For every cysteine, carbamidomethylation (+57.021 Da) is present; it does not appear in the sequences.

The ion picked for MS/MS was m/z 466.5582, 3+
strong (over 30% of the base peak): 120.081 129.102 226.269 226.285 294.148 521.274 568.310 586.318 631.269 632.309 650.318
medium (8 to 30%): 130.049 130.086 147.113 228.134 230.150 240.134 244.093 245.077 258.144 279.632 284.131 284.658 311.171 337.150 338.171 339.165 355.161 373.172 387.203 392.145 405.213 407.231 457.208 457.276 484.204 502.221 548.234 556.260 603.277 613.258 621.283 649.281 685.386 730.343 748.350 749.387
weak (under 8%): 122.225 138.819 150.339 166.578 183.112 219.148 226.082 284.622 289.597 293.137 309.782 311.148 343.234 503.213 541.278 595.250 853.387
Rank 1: EKDEFVENIM[+15.9949]K, 0.99
Chemical formula: C60H96N14O22S | Calculated monoisotopic mass: 1396.6544 Da | Error: -1.2 ppm | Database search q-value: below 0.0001 | From protein: glutamate--tRNA ligase (CHLRE_11g467547v5, A8JF35) | Residues: 280-290 | Species: Chlamydomonas reinhardtii | Observed mass: 1396.653 Da
Matched peaks: 120.081 = imm F; 129.102 = y1-H2O; 130.086 = y1-NH3; 147.113 = y1; 226.082 = EN-H2O internal; 228.134 = NI internal; 230.150 = a2; 240.134 = b2-H2O; 244.093 = EN internal; 245.077 = DE internal; 258.144 = b2; 294.148 = y2; 343.234 = y3-CH4SO; 355.161 = b3-H2O; 373.172 = b3; 392.145 = DEF internal; 407.231 = y3; 457.276 = y4-CH4SO; 484.204 = b4-H2O; 521.274 = y4; 586.318 = y5-CH4SO; 621.283 = a5; 631.269 = b5-H2O; 632.309 = y5-H2O; 649.281 = b5; 650.318 = y5; 685.386 = y6-CH4SO; 730.343 = b6-H2O; 748.350 = b6; 749.387 = y6

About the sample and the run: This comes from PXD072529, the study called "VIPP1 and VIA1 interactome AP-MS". Species listed for the study: Synechocystis sp. PCC 6803 and Chlamydomonas reinhardtii. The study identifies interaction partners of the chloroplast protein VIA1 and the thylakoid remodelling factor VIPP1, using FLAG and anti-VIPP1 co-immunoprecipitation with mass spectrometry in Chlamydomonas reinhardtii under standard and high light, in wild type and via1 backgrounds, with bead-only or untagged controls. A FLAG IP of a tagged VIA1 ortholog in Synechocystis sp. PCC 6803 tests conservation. The proteins underwent trypsin digestion. Frag. method: HCD.